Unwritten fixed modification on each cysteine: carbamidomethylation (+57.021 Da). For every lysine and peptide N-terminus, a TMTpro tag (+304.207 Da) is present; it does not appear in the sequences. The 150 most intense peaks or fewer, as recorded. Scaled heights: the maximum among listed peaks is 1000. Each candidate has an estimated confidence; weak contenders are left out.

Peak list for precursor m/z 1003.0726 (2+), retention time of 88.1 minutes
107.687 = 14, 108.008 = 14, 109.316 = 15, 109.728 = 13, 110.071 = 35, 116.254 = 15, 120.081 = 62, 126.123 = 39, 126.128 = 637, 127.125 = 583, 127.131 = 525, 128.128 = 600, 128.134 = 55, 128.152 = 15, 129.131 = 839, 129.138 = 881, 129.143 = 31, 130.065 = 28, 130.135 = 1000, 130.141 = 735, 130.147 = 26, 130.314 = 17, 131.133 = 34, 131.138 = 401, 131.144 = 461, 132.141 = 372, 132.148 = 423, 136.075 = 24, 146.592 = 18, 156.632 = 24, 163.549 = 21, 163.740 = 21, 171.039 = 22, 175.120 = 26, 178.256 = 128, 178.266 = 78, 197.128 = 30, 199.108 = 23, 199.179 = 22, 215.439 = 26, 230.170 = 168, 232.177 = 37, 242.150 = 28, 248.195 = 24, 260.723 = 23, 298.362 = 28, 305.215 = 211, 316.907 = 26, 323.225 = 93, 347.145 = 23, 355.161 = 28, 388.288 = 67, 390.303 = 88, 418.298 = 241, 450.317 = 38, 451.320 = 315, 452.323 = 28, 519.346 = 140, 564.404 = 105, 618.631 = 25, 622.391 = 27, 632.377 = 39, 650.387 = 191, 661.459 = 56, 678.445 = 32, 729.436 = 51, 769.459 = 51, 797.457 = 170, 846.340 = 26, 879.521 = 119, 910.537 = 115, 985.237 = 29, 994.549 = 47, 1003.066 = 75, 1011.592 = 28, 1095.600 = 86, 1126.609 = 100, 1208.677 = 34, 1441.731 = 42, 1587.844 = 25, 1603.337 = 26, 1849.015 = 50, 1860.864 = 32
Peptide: LTMFLTDSNNIK
Confidence: 0.99
Mods: only the fixed ones | Elemental formula: C77[13C]14H151N17[15N]4O26S | Matched intensity: 87% | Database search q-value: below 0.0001 | Precursor neutral mass: 2004.131 Da | Residues whose order the peaks leave open: S8-N9
Assignments:
- 130.135: reporter ion
- 129.138: reporter ion
- 129.131: reporter ion
- 130.141: reporter ion
- 126.128: reporter ion
- 128.128: reporter ion
- 127.125: reporter ion
- 127.131: reporter ion
- 131.144: reporter ion
- 132.148: reporter ion
- 131.138: reporter ion
- 132.141: reporter ion
- 451.320: y1
- 418.298: b1
- 305.215: whole tag
- 650.387: b3
- 797.457: b4
- 519.346: b2
- 879.521: y5
- 910.537: b5
- 564.404: y2
- 1126.609: b7
- 390.303: a1
- 1095.600: y7
- 1003.066: precursor^2+
- 120.081: imm(F)
- 128.134: reporter ion
- 769.459: a4
- 994.549: y6
- 1441.731: b10
- 126.123: reporter ion
- 632.377: b3-18
- 131.133: reporter ion
- 1208.677: y8
- 678.445: y3
- 129.143: reporter ion
- 1011.592: b6
- 452.323: y1 isotope
- 622.391: a3
- 130.147: reporter ion
- 1587.844: y11

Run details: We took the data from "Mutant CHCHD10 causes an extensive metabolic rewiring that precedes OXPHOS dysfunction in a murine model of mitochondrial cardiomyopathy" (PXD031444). The biological source of the sample is Mus musculus. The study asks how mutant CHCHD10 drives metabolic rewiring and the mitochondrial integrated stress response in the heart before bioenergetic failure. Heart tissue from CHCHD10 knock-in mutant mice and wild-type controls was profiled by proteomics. The sample: material: heart. Digestion protease: trypsin. For these measurements the instrument was Orbitrap Fusion Lumos and fragmentation was done by HCD.